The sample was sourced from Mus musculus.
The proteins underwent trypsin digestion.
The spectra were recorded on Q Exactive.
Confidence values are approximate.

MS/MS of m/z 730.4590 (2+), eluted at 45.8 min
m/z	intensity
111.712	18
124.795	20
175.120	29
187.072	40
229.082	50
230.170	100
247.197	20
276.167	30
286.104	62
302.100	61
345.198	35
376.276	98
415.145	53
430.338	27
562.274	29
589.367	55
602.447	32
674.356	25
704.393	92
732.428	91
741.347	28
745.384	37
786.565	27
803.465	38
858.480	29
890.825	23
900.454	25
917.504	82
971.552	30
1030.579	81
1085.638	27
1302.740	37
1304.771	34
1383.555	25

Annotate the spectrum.
y1 +K(tmt) (376.276), y3 +LI (602.447), y5 +AI (786.565), b1 +(tmt)-D (345.198), b4 +SEL (674.356), b5 +A (745.384), b6 +I (858.480), b7 +L (971.552), intact tag (230.170)

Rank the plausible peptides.
(tmt)-DSELAILIK(tmt)
Confidence: 99%